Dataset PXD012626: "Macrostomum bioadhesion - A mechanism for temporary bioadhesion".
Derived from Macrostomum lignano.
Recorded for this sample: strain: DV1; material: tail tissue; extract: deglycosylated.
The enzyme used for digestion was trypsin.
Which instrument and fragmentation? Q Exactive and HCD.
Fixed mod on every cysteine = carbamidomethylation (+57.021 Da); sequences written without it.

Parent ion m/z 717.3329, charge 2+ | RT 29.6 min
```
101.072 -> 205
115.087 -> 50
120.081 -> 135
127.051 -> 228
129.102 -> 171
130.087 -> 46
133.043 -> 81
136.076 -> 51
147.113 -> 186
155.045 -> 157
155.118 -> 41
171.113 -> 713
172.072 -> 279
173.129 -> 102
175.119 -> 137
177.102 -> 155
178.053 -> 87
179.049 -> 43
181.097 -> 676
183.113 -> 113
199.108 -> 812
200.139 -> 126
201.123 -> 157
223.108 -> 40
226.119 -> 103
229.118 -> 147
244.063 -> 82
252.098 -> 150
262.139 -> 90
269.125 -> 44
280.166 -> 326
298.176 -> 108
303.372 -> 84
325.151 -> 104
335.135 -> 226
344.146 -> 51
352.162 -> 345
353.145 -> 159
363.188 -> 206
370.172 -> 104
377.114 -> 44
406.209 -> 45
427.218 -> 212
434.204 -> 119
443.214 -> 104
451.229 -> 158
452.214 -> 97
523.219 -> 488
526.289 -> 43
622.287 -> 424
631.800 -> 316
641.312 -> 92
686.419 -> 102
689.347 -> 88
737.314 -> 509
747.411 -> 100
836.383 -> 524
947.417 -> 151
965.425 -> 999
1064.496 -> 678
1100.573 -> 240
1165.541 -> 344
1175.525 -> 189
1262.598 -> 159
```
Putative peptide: GNPTVEVDVCTDK [near certain, 99%]
Chemical formula: C58H96N16O24S
Fragment ions: y1-H2O at 129.102 | y1-NH3 at 130.087 | immonium C(cam) at 133.043 | y1 at 147.113 | b2-NH3 at 155.045 | PT-CO internal at 171.113 | b2 at 172.072 | TV-CO internal at 173.129 | PT-H2O internal at 181.097 | TV-H2O internal at 183.113 | PT internal at 199.108 | TV internal at 201.123 | VE internal at 229.118 | b3-NH3 at 252.098 | y2 at 262.139 | b3 at 269.125 | PTV-H2O internal at 280.166 | PTV internal at 298.176 | EVD internal at 344.146 | b4-H2O at 352.162 | b4-NH3 at 353.145 | y3 at 363.188 | b4 at 370.172 | CTD internal at 377.114 | PTVE internal at 427.218 | VEVD internal at 443.214 | b5-H2O at 451.229 | b5-NH3 at 452.214 | y4 at 523.219 | PTVEV internal at 526.289 | y5 at 622.287 | y11^2 at 631.800 | PTVEVD internal at 641.312 | y6 at 737.314 | y7 at 836.383 | y8-H2O at 947.417 | y8 at 965.425 | y9 at 1064.496 | y10 at 1165.541 | y11 at 1262.598